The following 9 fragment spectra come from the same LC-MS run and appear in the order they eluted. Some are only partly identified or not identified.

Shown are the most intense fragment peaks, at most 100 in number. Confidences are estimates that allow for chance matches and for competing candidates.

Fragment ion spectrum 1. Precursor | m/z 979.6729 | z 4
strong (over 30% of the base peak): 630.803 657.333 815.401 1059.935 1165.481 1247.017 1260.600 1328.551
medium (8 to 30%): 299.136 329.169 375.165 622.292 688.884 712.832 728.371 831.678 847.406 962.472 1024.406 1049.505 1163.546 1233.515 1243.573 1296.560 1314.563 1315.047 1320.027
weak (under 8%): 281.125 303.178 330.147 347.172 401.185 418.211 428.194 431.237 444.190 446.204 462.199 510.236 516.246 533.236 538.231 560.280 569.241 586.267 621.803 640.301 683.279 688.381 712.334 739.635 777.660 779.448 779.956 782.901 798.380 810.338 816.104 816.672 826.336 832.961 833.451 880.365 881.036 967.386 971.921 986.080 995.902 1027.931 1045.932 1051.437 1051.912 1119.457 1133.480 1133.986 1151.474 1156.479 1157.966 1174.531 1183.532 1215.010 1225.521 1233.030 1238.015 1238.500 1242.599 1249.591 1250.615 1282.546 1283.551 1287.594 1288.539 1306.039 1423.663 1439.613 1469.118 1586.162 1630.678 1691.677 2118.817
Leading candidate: VANYQRDGPM(+15.99)C(+57.02)MHDNQGGAPNYYPNSFSAPEQQR (0.60); or VANYQRDGPMC(+57.02)M(+15.99)HDNQGGAPNYYPNSFSAPEQQR (0.40)
Too few site-determining ions to place the modification firmly.
Measured neutral mass: 3914.662 Da
Ions assigned (top candidate): 1260.60 is y11 | 657.33 is y5 | 1059.94 is b19++ | 1328.55 is b23++ | 630.80 is y11++ | 1247.02 is b22++ | 815.40 is y7 | 1165.48 is b21++ | 831.68 is b22+++ | 728.37 is y6 | 1049.51 is y9 | 962.47 is y8 | 299.14 is int(PNS) | 1243.57 is y11-NH3 | 622.29 is y11-NH3++ | 1163.55 is y10 | 375.17 is int(PNY) | 329.17 is y5++ | 1024.41 is b18++ | 1320.03 is b23-NH3++ | 847.41 is b7 | 281.13 is int(PNS-H2O) | 621.80 is y11-H2O++ | 431.24 is y3 | 967.39 is b16++ | 712.33 is y12++ | 1423.66 is y12 | 1242.60 is y11-H2O | 538.23 is int(PNYY) | 446.20 is int(APNY) | 995.90 is b17++ | 1238.50 is b22-NH3++ | 516.25 is y9-H2O++ | 303.18 is y2 | 683.28 is b18+++ | 1238.02 is b22-H2O++ | 533.24 is int(PNSFS) | 1156.48 is b21-H2O++ | 462.20 is int(YPNS) | 1691.68 is b14 | 640.30 is y5-NH3 | 560.28 is y4 | 798.38 is y7-NH3

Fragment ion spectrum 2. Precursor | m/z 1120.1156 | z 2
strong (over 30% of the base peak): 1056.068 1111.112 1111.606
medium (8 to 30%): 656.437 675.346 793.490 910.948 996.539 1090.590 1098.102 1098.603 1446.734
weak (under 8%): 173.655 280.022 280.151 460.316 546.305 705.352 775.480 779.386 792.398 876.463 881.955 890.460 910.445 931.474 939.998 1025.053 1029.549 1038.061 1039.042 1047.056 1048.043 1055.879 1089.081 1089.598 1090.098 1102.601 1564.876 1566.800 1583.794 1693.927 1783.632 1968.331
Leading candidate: RFLEEATRVSQEHPVVLTK (0.99)
Modified residues: none
Measured neutral mass: 2238.217 Da
Ions assigned: 1111.61 is prec-NH3++ | 1111.11 is prec-H2O++ | 793.49 is y7 | 1446.73 is b12 | 996.54 is b17++ | 656.44 is y6 | 675.35 is b5 | 890.46 is b15++ | 1102.60 is b9 | 546.31 is b4 | 1693.93 is y15 | 1038.06 is b18-H2O++ | 1583.79 is b13 | 1047.06 is b18++ | 940.00 is b16++ | 1564.88 is y14 | 792.40 is b13++ | 931.47 is b16-NH3++ | 460.32 is y4 | 775.48 is y7-H2O | 881.96 is b15-NH3++

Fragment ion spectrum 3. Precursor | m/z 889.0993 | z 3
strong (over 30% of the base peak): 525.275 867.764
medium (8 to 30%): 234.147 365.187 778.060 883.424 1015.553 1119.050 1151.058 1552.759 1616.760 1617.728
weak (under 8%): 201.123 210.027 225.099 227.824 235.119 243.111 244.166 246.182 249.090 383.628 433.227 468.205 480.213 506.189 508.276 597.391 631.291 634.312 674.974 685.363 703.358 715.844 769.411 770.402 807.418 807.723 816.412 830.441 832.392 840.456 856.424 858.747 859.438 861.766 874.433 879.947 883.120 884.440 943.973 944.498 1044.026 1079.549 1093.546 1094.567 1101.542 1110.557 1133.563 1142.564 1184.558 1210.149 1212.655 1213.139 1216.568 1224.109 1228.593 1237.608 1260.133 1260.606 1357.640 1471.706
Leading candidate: AM(+15.99)DNMTVRVPEAVADVRQSVDMSK (0.75); or AMDNM(+15.99)TVRVPEAVADVRQSVDMSK (0.15)
Too few site-determining ions to place the modification firmly.
Measured neutral mass: 2664.276 Da
Ions assigned (top candidate): 867.76 is prec-CH4SO+++ | 525.28 is y9++ | 1151.06 is b21++ | 365.19 is y3 | 883.42 is prec-NH3+++ | 234.15 is y2 | 1616.76 is b15 | 816.41 is y15++ | 1216.57 is b22++ | 480.21 is y4 | 1224.11 is y22++ | 1093.55 is b20++ | 703.36 is y13++ | 715.84 is b13++ | 468.21 is b8++

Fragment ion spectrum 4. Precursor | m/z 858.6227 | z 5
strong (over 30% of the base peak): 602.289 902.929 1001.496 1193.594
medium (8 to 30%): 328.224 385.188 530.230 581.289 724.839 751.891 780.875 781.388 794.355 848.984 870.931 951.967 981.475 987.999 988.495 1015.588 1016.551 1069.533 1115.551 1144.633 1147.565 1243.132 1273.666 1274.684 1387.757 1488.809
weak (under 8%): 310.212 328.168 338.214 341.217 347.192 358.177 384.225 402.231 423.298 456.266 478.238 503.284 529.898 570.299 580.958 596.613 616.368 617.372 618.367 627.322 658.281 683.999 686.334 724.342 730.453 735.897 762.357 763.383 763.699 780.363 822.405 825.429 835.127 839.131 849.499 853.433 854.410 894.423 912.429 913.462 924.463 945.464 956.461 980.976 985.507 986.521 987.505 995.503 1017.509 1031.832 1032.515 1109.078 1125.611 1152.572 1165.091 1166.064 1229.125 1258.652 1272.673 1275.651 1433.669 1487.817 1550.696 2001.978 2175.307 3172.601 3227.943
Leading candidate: AFITHGGTNGIYEAIYHGVPMVGVPM(+15.99)LGDQPHNIAHMEAK (0.90)
Modified residues: oxidation on M26
Measured neutral mass: 4288.077 Da
Ions assigned: 902.93 is y16++ | 602.29 is y16+++ | 1001.50 is b19++ | 1193.59 is b23++ | 870.93 is y16-CH4SO++ | 1243.13 is b24++ | 1115.55 is b21++ | 951.97 is b18++ | 780.88 is y14++ | 781.39 is y7-H2O | 1147.57 is y10 | 1069.53 is b11 | 530.23 is int(PM(+15.99)LGD) | 854.41 is y15++ | 1275.65 is y11 | 913.46 is y8 | 686.33 is y6 | 724.34 is y13++ | 894.42 is y16-NH3++ | 956.46 is b10 | 328.17 is int(VPM) | 1165.09 is b22++ | 980.98 is y18++ | 1032.52 is y9-H2O | 2001.98 is b19 | 763.38 is y21+++ | 822.41 is y15-CH4SO++ | 347.19 is y3 | 570.30 is b5 | 478.24 is y4 | 627.32 is b6

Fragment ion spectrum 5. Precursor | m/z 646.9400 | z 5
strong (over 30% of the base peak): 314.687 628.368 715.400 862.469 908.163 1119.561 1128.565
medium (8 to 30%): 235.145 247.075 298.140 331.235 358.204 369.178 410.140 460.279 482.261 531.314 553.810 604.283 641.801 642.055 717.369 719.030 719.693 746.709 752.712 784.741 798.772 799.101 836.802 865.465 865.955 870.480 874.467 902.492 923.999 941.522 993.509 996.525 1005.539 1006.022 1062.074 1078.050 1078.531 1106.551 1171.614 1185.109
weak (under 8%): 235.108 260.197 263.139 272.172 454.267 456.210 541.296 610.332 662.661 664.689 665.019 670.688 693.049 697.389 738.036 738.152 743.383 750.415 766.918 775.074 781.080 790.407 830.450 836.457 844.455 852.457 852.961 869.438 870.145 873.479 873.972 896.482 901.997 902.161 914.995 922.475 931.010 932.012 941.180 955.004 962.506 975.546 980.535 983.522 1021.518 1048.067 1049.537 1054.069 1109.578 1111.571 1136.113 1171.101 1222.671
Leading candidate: DMYVNTIGHREAERALQLGTLFSPAEALK (0.99)
Modified residues: none
Measured neutral mass: 3229.664 Da
Ions assigned: 628.37 is y6 | 314.69 is y6++ | 715.40 is y7 | 1119.56 is b20-H2O++ | 1128.57 is b20++ | 862.47 is y8 | 908.16 is y25+++ | 752.71 is b20+++ | 1185.11 is b21++ | 799.10 is y22+++ 13C | 235.15 is int(YV-CO) | 247.08 is b2 | 531.31 is y5 | 410.14 is b3 | 369.18 is int(PAEA) | 798.77 is y22+++ | 358.20 is y7++ | 719.03 is b19+++ | 941.52 is y26+++ 13C | 460.28 is y4 | 298.14 is int(PAE) | 1078.05 is b19++ | 870.48 is y24+++ 13C | 482.26 is int(PAEAL) | 331.24 is y3 | 235.11 is int(FS) | 790.41 is b21+++ | 260.20 is y2 | 836.46 is y23+++ | 844.46 is y8-H2O | 1049.54 is b18++ | 263.14 is int(YV) | 870.15 is y24+++ | 975.55 is y9 | 941.18 is y26+++ | 697.39 is y7-H2O

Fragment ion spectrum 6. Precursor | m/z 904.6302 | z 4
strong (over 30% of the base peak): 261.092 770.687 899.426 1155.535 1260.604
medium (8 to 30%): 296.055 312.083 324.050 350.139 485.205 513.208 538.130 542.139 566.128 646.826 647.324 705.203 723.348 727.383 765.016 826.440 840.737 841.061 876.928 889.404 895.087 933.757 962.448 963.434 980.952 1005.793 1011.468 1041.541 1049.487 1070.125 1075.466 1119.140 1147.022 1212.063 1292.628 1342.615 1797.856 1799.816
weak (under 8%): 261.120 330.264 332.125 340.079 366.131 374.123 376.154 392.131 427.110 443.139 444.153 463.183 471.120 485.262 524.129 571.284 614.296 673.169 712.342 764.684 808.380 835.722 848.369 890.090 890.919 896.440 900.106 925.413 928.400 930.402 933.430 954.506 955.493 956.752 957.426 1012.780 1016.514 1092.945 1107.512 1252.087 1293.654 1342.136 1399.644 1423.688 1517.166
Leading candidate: EM(+15.99)M(+15.99)C(+57.02)FSDYPIPDHYPNYMHNSQVLEYFR (0.99)
Modified residues: oxidation on M2, oxidation on M3 and carbamidomethylation on C4
Measured neutral mass: 3614.492 Da
Ions assigned: 1155.54 is y18++ | 1260.60 is y20++ | 899.43 is y14++ | 770.69 is y18+++ | 1011.47 is y24+++ | 962.45 is y23+++ | 895.09 is y21+++ | 1797.86 is y14 | 840.74 is y20+++ | 1049.49 is y16++ | 1041.54 is y8 | 513.21 is int(PDHY) | 1292.63 is y10 | 980.95 is y15++ | 350.14 is int(FSD) | 826.44 is y6 | 647.32 is y10++ 13C | 646.83 is y10++ | 723.35 is int(PIPDHY) | 1147.02 is y18-NH3++ | 1212.06 is y19++ | 727.38 is y5 | 1342.14 is y21++ | 1399.64 is y22++ | 1252.09 is y20-NH3++ | 1423.69 is y11 | 954.51 is y7 | 933.43 is y22+++ | 463.18 is int(SDYP) | 808.38 is y19+++ | 890.92 is y14-NH3++ | 712.34 is y11++ | 366.13 is int(SDY) | 614.30 is y4 | 376.15 is int(DYP) | 332.13 is int(FSD-H2O)

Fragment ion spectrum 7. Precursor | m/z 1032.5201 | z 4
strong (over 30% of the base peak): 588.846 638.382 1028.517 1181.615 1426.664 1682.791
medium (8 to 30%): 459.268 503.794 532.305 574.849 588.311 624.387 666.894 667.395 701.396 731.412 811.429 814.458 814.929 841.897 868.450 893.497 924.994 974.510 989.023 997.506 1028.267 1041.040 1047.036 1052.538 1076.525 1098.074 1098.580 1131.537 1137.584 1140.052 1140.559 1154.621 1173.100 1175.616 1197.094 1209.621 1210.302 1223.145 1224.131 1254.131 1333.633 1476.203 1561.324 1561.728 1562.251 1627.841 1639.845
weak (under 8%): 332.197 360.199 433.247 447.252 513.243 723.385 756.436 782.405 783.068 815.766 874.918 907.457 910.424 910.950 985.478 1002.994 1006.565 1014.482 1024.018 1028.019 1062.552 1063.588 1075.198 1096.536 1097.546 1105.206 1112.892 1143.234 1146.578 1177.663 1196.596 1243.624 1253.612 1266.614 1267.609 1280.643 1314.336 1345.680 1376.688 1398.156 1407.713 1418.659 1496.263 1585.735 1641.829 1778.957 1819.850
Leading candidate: TSVNVVRHLGIVGEC(+57.02)NIQFALHPTSMEYC(+57.02)IIEVNAR (0.99)
Modified residues: carbamidomethylation on C15 and carbamidomethylation on C29
Measured neutral mass: 4126.051 Da
Ions assigned: 588.85 is b11++ | 638.38 is b12++ | 1426.66 is y24++ | 1682.79 is y14 | 1028.52 is prec-NH3++++ 13C | 532.31 is b10++ | 701.40 is y6 | 1028.27 is prec-NH3++++ | 588.31 is y5 | 1140.56 is y19++ 13C | 731.41 is b14++ | 841.90 is y14++ | 868.45 is b16++ | 1098.58 is b20++ 13C | 503.79 is b9++ | 1154.62 is b21++ | 1223.15 is b22++ | 924.99 is b17++ | 1476.20 is y25++ | 1131.54 is y19-NH3++ | 1137.58 is y9 | 989.02 is b18++ | 974.51 is y8 | 1333.63 is y22++ | 1140.05 is y19++ | 1197.09 is y20++ 13C | 459.27 is y4 | 893.50 is b8 | 1098.07 is b20++ | 667.40 is b13++ 13C | 666.89 is b13++ | 997.51 is b27+++ | 811.43 is b15++ | 1253.61 is y21++ | 1280.64 is y33+++ | 815.77 is b22+++ | 756.44 is b7 | 360.20 is y3 | 1398.16 is y23++ | 447.25 is b8++ | 1819.85 is y15 | 1267.61 is y10 13C | 1196.60 is y20++ | 1028.02 is prec-H2O++++ | 1266.61 is y10 | 332.20 is int(FAL) | 910.42 is y15++ | 1105.21 is b29+++ | 1062.55 is b19++ | 1585.74 is y13

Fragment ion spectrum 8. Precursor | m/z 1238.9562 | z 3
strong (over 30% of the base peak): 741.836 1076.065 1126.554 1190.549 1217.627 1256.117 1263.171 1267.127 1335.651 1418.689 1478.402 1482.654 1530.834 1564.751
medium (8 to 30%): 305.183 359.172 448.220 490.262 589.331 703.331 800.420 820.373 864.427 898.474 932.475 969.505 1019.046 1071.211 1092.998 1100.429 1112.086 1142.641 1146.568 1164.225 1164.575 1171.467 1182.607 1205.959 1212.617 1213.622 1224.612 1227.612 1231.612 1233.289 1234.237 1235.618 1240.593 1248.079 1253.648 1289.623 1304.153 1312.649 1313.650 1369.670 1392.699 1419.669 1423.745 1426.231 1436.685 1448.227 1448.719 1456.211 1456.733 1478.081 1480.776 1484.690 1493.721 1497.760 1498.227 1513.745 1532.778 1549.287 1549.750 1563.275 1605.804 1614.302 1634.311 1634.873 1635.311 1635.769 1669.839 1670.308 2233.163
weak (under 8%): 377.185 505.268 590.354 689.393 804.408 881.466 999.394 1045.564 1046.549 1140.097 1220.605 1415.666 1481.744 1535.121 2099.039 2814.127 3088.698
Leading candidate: LLYDLADQLHAAVGASRAAVDAGFVPNDM(+15.99)QVGQTGK (0.99)
Modified residues: oxidation on M29
Measured neutral mass: 3713.847 Da
Ions assigned: 1190.55 is y11 | 1263.17 is b25++ | 1076.07 is b21++ | 1217.63 is prec-CH4SO+++ | 1418.69 is y13-H2O | 1335.65 is y27++ | 1126.55 is y11-CH4SO | 1564.75 is y15 | 1267.13 is y26++ | 1513.75 is y30++ | 864.43 is y8 | 1213.62 is b24++ | 1146.57 is y23++ | 1253.65 is b11 | 490.26 is y5 | 1423.75 is b13 | 1233.29 is prec-NH3+++ | 1456.21 is y29++ | 1231.61 is y25++ | 1426.23 is b28++ | 305.18 is y3 | 1289.62 is y12 | 1493.72 is y14 | 1419.67 is y13-NH3 | 932.48 is b8 | 1436.69 is y13 | 1182.61 is b10 | 1605.80 is y32++ | 1480.78 is b14 | 589.33 is y6 | 1549.29 is y31++ | 1481.74 is y30-CH4SO++ | 505.27 is b4 | 689.39 is b6 | 1140.10 is b23++ | 804.41 is b7 | 1045.56 is b9

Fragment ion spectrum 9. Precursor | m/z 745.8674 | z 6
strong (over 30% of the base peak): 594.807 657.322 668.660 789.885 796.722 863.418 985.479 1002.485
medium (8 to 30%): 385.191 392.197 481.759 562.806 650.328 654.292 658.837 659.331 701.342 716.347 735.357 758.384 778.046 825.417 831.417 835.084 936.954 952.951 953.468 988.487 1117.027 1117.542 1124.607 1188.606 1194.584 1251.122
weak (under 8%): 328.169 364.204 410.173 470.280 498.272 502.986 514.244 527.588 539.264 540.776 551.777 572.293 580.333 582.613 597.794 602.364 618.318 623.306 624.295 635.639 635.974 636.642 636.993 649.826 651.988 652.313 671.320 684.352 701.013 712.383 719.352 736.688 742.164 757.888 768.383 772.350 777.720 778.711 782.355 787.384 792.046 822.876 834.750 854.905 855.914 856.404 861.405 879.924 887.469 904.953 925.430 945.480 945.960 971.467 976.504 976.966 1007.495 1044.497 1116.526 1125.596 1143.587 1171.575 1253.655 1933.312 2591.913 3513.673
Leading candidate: LFVTHGGMNSVMEAVHHGVPMVGIPFFFDQPENM(+15.99)VRVEAK (0.99)
Modified residues: oxidation on M34
Measured neutral mass: 4469.161 Da
Ions assigned: 1002.49 is b19++ | 985.48 is y16++ | 657.32 is y16+++ | 863.42 is y14++ | 789.89 is y13++ | 594.81 is y10++ | 796.72 is b23+++ | 668.66 is b19+++ | 1194.58 is b23++ | 716.35 is y12++ | 1188.61 is y10 | 650.33 is y11-NH3++ | 385.19 is int(GVPM) | 831.42 is y14-CH4SO++ | 936.95 is y15++ | 562.81 is y10-CH4SO++ | 654.29 is int(PFFFD) | 952.95 is b18++ | 392.20 is int(PFF) | 825.42 is b8-H2O | 1124.61 is y10-CH4SO | 658.84 is y11++ | 481.76 is y8++ | 1251.12 is b24++ | 649.83 is y11-H2O++ | 635.97 is b18+++ 13C | 1116.53 is b21++ | 328.17 is int(VPM) | 1044.50 is b10 | 855.91 is b16++ | 904.95 is y15-CH4SO++ | 684.35 is y12-CH4SO++ | 787.38 is b15++ | 602.36 is y5 | 782.36 is int(PFFFDQ) | 854.91 is y14-NH3++ | 701.01 is b20+++ | 1171.58 is y10-NH3 | 757.89 is y13-CH4SO++ | 410.17 is int(FFD) | 777.72 is b22+++ | 635.64 is b18+++ | 945.48 is y8-NH3 | 976.97 is y16-NH3++ | 498.27 is int(PMVGI) | 712.38 is b7 | 539.26 is int(PFFF) | 514.24 is b10-NH3++ | 572.29 is b11++

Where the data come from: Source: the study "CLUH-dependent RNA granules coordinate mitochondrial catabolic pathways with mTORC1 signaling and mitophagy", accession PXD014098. The sample was obtained from Mus musculus. Proteins extracted in 4% SDS, acetone precipitated, reduced/alkylated, LysC/trypsin digested, SDB-RPS StageTip desalted; Easy nLC 1000 with 50 cm C18 column, 240 min gradient, Q Exactive Plus DDA top10 HCD; MaxQuant LFQ. Sample conditions: material: primary hepatocytes; genotype: liver-specific Cluh knockout. Digestion was done with trypsin. The fragmentation method was HCD.